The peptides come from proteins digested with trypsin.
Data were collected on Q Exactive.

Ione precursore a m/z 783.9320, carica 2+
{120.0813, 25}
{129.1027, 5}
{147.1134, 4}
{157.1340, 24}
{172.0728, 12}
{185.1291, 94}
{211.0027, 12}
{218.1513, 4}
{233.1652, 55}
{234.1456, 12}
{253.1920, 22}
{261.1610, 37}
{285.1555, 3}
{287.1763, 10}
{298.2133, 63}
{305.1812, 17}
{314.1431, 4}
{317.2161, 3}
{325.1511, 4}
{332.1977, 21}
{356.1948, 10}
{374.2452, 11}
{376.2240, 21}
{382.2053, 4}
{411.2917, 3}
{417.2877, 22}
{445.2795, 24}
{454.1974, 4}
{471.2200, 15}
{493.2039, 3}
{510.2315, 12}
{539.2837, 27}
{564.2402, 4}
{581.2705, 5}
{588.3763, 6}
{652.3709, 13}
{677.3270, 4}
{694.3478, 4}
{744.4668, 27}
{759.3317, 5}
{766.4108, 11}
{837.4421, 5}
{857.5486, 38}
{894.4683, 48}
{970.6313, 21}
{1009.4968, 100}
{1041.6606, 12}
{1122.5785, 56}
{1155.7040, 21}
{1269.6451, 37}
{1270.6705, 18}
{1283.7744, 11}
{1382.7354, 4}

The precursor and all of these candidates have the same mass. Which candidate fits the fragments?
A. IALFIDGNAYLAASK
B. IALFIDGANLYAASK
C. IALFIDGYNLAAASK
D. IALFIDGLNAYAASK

B - IALFIDGANLYAASK.

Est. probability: 99%
Peak identities: 120.0813 is Imm-F, 129.1027 is y1-18, 147.1134 is y1, 157.1340 is a2, 185.1291 is b2, 233.1652 is internal LF-28, 234.1456 is y2, 261.1610 is internal LF, 287.1763 is y3-18, 298.2133 is b3, 305.1812 is y3, 332.1977 is internal ALF, 356.1948 is internal GANL, 374.2452 is internal LFI, 376.2240 is y4, 417.2877 is a4, 445.2795 is b4, 539.2837 is y5, 652.3709 is y6, 766.4108 is y7, 837.4421 is y8, 894.4683 is y9, 1009.4968 is y10, 1122.5785 is y11, 1269.6451 is y12, 1382.7354 is y13
Likely co-fragmented peptide: GNLGANAILGVSLAVAK (2+), giving 172.0728 is b2, 218.1513 is y2, 285.1555 is b3, 317.2161 is y3, 588.3763 is y6, 744.4668 is y8, 857.5486 is y9, 970.6313 is y10, 1283.7744 is y14